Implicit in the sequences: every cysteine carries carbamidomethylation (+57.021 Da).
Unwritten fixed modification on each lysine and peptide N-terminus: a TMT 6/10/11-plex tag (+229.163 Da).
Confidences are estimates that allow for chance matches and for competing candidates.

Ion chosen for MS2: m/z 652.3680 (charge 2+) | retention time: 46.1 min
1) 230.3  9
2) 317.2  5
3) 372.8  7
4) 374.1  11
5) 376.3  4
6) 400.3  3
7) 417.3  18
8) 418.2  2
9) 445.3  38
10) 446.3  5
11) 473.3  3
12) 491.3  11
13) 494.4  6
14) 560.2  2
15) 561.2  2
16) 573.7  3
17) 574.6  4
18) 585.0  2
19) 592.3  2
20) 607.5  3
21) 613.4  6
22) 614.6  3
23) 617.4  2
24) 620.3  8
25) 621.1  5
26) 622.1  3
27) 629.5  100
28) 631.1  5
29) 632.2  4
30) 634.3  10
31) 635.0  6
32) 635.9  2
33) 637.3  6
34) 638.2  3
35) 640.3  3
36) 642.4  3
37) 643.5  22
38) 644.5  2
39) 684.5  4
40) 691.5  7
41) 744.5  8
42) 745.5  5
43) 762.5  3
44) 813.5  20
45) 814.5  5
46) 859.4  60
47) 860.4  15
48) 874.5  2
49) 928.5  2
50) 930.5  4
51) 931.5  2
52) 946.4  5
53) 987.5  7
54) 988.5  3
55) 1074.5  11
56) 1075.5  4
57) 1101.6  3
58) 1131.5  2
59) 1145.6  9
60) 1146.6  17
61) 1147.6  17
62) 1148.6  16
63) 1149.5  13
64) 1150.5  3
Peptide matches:
- SGAPAAES(+27.99)K [probable]
Modified residues: formylation on S8
Calculated mass: 1302.7185 Da
Error: +2.2 ppm
Intensity explained: 48%
Bonds covered: 8 of 8
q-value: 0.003
Species: Homo sapiens
Neutral mass: 1302.721 Da
Residues the ladder does not order: none
Interpreted peaks:
1) 230.3  9 unknown
2) 317.2  5 b1
3) 372.8  7 unknown
4) 374.1  11 b2
5) 376.3  4 y1
6) 400.3  3 unknown
7) 417.3  18 a3
8) 418.2  2 unknown
9) 445.3  38 b3
10) 446.3  5 b3 iso1
11) 473.3  3 y2-H2O
12) 491.3  11 y2
13) 494.4  6 y8^2
14) 560.2  2 unknown
15) 561.2  2 unknown
16) 573.7  3 unknown
17) 574.6  4 unknown
18) 585.0  2 unknown
19) 592.3  2 unknown
20) 607.5  3 unknown
21) 613.4  6 b5
22) 614.6  3 b5 iso1
23) 617.4  2 unknown
24) 620.3  8 y3
25) 621.1  5 unknown
26) 622.1  3 unknown
27) 629.5  100 unknown
28) 631.1  5 unknown
29) 632.2  4 unknown
30) 634.3  10 unknown
31) 635.0  6 unknown
32) 635.9  2 unknown
33) 637.3  6 unknown
34) 638.2  3 unknown
35) 640.3  3 unknown
36) 642.4  3 unknown
37) 643.5  22 precursor-H2O^2
38) 644.5  2 unknown
39) 684.5  4 b6
40) 691.5  7 y4
41) 744.5  8 y5-H2O
42) 745.5  5 unknown
43) 762.5  3 y5
44) 813.5  20 b7
45) 814.5  5 b7 iso1
46) 859.4  60 y6
47) 860.4  15 y6 iso1
48) 874.5  2 unknown
49) 928.5  2 b8
50) 930.5  4 y7
51) 931.5  2 y7 iso1
52) 946.4  5 unknown
53) 987.5  7 y8
54) 988.5  3 y8 iso1
55) 1074.5  11 unknown
56) 1075.5  4 unknown
57) 1101.6  3 unknown
58) 1131.5  2 unknown
59) 1145.6  9 unknown
60) 1146.6  17 unknown
61) 1147.6  17 unknown
62) 1148.6  16 unknown
63) 1149.5  13 unknown
64) 1150.5  3 unknown

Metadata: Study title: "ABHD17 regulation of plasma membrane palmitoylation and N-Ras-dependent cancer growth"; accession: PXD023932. The sample analysed here came from Homo sapiens. Conditions of this sample: strain: OCI-AML3; material: cells. Digestion of the proteins employed trypsin. These are CID spectra. Fragment masses are of low resolution, good to about 0.5 m/z.